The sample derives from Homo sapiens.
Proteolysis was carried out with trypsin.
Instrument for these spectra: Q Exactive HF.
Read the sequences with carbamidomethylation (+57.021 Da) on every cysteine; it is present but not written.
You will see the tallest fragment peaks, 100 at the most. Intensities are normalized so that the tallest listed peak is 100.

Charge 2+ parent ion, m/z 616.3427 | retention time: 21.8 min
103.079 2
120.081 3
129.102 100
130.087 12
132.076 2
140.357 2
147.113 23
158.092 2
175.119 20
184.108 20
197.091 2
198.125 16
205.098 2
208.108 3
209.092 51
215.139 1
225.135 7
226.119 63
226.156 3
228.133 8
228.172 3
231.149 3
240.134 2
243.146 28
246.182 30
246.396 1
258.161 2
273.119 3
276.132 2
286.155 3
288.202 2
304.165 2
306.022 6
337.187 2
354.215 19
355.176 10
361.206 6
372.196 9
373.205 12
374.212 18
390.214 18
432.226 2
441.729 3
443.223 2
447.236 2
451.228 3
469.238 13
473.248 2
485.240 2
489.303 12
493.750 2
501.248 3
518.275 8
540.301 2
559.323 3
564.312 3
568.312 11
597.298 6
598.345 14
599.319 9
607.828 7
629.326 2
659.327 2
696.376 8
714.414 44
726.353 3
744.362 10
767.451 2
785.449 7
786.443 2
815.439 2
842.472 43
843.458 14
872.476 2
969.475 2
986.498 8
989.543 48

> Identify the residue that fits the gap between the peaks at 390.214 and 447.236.
The gap equals 57.022 and corresponds to glycine (G), which has a residue mass of 57.021.

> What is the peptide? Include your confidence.
NKFGAPQKDVK - near certain, 99%

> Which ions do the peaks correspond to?
  147.11 y1
  246.18 y2
  361.21 y3
  489.30 y4
  714.41 y6
  785.45 y7
  842.47 y8
  989.54 y9
  559.32 y10++
  243.15 b2
  390.21 b3
  447.24 b4
  518.28 b5
  372.20 b7++
  986.50 b9
  129.10 y1-H2O
  130.09 y1-NH3
  228.17 y2-H2O
  225.14 b2-H2O
  226.12 b2-NH3
  501.25 b5-NH3
  726.35 b7-NH3
  969.48 b9-NH3
  485.24 b9-NH3++
  607.83 precursor-NH3++
  205.10 internal FG
  276.13 internal FGA
  354.22 internal PQK
  469.24 internal PQKD
  568.31 internal PQKDV
  120.08 imm F

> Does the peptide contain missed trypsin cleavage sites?
2, located after K2 and K8.

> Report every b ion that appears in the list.
b2, b3, b4, b5, b7 and b9.

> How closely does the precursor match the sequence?
The mass error is -1.0 ppm, as the calculated m/z is 616.3433.

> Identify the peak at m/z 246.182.
The peak at m/z 246.182 comes from y2, that is, the last 2 residues (VK), charge 1+.